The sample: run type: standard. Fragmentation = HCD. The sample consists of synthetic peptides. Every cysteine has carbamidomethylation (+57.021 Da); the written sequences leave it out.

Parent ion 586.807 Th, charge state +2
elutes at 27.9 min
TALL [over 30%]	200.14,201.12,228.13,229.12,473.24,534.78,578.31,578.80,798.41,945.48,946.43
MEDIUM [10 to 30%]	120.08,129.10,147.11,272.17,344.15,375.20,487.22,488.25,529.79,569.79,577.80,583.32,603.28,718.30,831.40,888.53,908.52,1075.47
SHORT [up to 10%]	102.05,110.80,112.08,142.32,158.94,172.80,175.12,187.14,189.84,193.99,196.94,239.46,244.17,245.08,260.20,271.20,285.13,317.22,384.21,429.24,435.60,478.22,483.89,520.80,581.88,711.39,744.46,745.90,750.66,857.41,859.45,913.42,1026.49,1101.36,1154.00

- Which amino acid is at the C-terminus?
  Lysine, written K.

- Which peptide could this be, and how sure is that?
  NLFSQHEGLK, 99%

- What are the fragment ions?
  147.11 → y1 +K
260.20 → y2 +L
317.22 → y3 +G
583.32 → y5 +HE
711.39 → y6 +Q
798.41 → y7 +S
945.48 → y8 +F
473.24 → y8++
529.79 → y9++ +L
228.13 → b2 +NL
375.20 → b3 +F
913.42 → b8
1026.49 → b9 +L
129.10 → y1-H2O
429.24 → y4-NH3
200.14 → a2
577.80 → parent-H2O++
102.05 → imm E
120.08 → imm F

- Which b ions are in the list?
  b2, b3, b8 and b9.

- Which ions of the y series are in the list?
  y1, y2, y3, y5, y6, y7, y8 and y9.

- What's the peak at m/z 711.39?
  The signal at m/z 711.39 is annotated y6: the last 6 residues (QHEGLK), charge 1+.